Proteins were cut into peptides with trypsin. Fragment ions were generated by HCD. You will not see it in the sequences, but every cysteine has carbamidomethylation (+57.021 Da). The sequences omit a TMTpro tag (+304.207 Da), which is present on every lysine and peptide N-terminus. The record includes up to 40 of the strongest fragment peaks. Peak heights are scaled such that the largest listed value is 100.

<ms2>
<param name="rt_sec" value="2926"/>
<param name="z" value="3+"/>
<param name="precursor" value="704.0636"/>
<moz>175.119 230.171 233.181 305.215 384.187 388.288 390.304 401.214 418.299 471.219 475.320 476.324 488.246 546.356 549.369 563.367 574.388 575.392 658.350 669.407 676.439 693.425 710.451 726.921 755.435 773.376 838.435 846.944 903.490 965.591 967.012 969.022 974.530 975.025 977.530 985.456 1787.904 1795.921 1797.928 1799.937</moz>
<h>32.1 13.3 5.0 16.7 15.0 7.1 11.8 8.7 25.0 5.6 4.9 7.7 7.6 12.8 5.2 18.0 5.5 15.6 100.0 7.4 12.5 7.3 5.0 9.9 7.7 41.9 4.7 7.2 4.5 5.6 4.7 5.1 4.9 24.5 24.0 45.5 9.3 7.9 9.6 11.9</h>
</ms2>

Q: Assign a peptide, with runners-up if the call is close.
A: {"IQFKPDDGISPER": "99%"}

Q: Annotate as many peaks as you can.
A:
658.350	y6
985.456	y9
773.376	y7
175.119	y1
418.299	b1
563.367	b4^2+
305.215	intact tag
384.187	y3-NH3
546.356	b2
390.304	a1
726.921	b7^2+
401.214	y3
755.435	b8^2+
488.246	y4
669.407	b6^2+
693.425	b3
846.944	y12^2+
471.219	y4-NH3
838.435	y12-NH3^2+

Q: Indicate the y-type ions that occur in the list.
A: y1, y3, y4, y6, y7, y9 and y12.

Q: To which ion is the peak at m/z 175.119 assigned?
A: Peak at m/z 175.119, assigned y1: the last residue (R), charge 1+.

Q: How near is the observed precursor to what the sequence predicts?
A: Error in ppm: -1.2 (calculated m/z 704.0645).

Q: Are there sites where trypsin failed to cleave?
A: No.